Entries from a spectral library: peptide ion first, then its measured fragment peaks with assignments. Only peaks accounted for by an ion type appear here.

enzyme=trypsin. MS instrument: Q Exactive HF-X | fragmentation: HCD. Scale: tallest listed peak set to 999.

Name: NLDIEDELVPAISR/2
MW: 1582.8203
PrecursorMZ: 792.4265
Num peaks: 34
175.121 62 y1
183.115 65 IS-H2O internal
185.131 29 AI internal
200.142 484 a2
201.126 96 IS internal
211.110 87 b2-NH3
213.163 32 LV internal
217.085 56 ED-CO internal
228.137 678 b2
229.120 113 LD internal
245.080 36 ED internal
262.154 124 y2
326.139 46 b3-NH3
342.207 103 LDI internal
343.166 470 b3
358.166 74 DIE internal
375.241 30 y3
428.254 29 a4
456.250 85 b4
473.193 54 DIED internal
487.209 33 IEDE internal
526.308 40 y5-NH3
543.332 999 y5
585.295 42 b5
642.402 293 y6
755.487 205 y7
829.372 61 b7
884.535 158 y8
942.453 44 b8
999.561 320 y9
1110.591 56 y10-H2O
1128.604 490 y10
1241.692 171 y11
1356.719 261 y12
Match probability: 99%

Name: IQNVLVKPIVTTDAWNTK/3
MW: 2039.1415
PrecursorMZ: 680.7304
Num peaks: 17
101.073 67 Q immonium
129.104 999 y1-H2O
130.088 43 y1-NH3
147.115 106 y1
225.126 87 b2-NH3
242.153 252 b2
356.197 108 b3
362.208 51 y3
455.268 54 b4
619.326 91 y5
687.384 64 y12 2+
734.355 52 y6
835.406 56 y7
900.021 81 y16 2+
936.456 102 y8
1035.526 53 y9
1245.664 197 y11
Match probability: 99%

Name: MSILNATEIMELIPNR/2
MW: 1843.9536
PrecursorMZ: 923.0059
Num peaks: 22
104.055 79 M immonium
175.121 108 y1
191.086 45 a2
201.071 75 b2-H2O
201.127 54 SI internal
219.083 77 b2
314.157 375 b3-H2O
332.167 243 b3
386.220 999 y3
417.256 48 a4
445.251 71 b4
499.302 235 y4
542.274 60 b5-NH3
612.394 88 y5
741.430 83 y6
872.472 220 y7
985.561 91 y8
1114.613 114 y9
1215.652 282 y10
1286.689 177 y11
1400.739 244 y12
1513.810 99 y13
Match probability: 90%

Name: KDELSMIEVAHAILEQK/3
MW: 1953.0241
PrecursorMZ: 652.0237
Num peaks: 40
101.072 106 Q immonium
102.057 114 E immonium
104.055 111 M immonium
110.073 443 H immonium
129.104 999 y1-H2O
130.088 266 y1-NH3
147.115 401 y1
201.126 126 LS internal
226.122 119 b2-H2O
243.137 112 EL internal
244.131 123 b2
245.079 113 DE internal
257.164 195 y2-H2O
258.111 108 EQ internal
258.147 299 y2-NH3
275.174 247 y2
419.748 303 y7 2+
455.269 115 y8 2+
517.305 191 y4
627.316 183 b11 2+
630.393 211 y5
646.348 345 parent-NH3 3+
662.840 417 b12 2+
691.384 92 y12 2+
701.427 338 y6
704.335 175 b6
719.385 220 b13 2+
734.903 154 y13 2+
735.407 161 y13 2+ iso1
791.447 122 y14 2+
817.422 146 b7
838.489 285 y7
840.445 135 b15 2+
909.531 255 y8
913.482 226 y16 2+
946.461 252 b8
1008.598 123 y9
1045.538 104 b9
1116.576 177 b10
1137.629 127 y10
Match probability: 99%